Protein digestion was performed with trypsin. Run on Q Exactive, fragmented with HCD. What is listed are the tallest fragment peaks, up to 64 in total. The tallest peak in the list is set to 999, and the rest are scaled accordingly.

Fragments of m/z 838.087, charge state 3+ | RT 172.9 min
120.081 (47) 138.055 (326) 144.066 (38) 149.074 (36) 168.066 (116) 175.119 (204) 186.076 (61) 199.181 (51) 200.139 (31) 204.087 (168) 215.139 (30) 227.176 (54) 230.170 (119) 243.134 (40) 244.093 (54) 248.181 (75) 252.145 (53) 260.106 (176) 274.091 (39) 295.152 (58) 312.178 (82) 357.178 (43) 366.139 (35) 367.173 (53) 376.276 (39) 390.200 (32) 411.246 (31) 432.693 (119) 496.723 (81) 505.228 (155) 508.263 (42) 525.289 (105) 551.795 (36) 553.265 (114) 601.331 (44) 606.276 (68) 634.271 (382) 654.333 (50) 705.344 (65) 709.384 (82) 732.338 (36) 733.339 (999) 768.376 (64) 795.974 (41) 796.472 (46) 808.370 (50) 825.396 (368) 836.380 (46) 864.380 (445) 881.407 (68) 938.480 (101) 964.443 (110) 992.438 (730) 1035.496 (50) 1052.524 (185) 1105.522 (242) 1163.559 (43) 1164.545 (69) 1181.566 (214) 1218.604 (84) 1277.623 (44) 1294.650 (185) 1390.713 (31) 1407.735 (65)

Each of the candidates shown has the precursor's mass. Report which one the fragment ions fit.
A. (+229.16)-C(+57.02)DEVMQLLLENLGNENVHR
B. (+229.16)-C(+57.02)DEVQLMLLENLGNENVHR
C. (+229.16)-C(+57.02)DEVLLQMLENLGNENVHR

(A)
Compare the matched b and y ions: 20 for A, 18 for B and 16 for C.

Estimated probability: 99%
Fragment annotation: y1+ (175.12) | int LL-CO (199.18) | int LE-CO (215.14) | int LL (227.18) | intact tag (230.17) | int LE (243.13) | int EN (244.09) | int MQ (260.11) | y2-NH3+ (295.15) | y2+ (312.18) | int LEN (357.18) | b1+ (390.20) | y3+ (411.25) | b2+ (505.23) | y4-NH3+ (508.26) | y4+ (525.29) | a3+ (606.28) | b3+ (634.27) | y5+ (654.33) | a4+ (705.34) | b4+ (733.34) | y6+ (768.38) | y7-NH3+ (808.37) | y7+ (825.40) | a5+ (836.38) | b5+ (864.38) | y8+ (938.48) | a6+ (964.44) | b6+ (992.44) | y9-NH3+ (1035.50) | y9+ (1052.52) | b7+ (1105.52) | y10-H2O+ (1163.56) | y10-NH3+ (1164.55) | y10+ (1181.57) | b8+ (1218.60) | y11-NH3+ (1277.62) | y11+ (1294.65) | y12-NH3+ (1390.71) | y12+ (1407.74)